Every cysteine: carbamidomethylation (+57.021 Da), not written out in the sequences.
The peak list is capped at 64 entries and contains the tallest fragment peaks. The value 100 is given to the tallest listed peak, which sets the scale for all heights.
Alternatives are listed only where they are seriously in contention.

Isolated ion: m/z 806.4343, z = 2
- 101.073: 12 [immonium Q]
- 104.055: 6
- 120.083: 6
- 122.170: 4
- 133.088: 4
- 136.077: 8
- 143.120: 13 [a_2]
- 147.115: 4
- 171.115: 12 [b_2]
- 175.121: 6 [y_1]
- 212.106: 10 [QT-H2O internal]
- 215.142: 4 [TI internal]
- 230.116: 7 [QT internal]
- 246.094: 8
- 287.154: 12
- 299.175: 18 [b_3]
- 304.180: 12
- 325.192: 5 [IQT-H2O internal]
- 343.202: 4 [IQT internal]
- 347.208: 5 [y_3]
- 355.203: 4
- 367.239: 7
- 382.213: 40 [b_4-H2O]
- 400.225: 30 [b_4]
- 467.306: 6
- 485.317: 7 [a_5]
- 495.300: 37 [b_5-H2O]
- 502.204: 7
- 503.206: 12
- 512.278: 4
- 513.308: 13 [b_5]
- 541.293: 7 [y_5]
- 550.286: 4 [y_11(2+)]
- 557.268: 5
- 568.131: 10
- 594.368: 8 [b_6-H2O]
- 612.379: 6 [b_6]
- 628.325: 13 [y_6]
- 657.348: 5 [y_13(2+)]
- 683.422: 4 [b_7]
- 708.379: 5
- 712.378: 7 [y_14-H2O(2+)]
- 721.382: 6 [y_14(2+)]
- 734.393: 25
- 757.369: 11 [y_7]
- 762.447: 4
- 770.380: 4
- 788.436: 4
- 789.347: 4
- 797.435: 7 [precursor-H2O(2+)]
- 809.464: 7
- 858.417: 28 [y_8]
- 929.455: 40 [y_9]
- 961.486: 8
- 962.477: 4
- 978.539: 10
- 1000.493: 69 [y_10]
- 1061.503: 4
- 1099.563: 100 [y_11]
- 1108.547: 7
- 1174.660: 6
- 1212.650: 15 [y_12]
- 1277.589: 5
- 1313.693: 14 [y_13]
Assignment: GIQTIVAATESGHTAR
Estimated probability: 99%
Calculated mass: 1610.8376 Da | Mass error: +10.2 ppm | Backbone bonds with an ion: 12 of 15 | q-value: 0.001 | Measured neutral mass: 1610.854 Da | Cleavage: one end was not made by the enzyme | Order not shown by the fragments: G1-I2, G12-H13, T14-A15

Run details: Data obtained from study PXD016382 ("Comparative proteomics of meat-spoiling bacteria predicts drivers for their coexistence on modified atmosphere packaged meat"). Experimental condition: material: bacterial cells; medium: meat simulation medium; time: exponential growth phase. Digestion: trypsin. The spectra come from Q Exactive HF-X, and fragmentation was by HCD.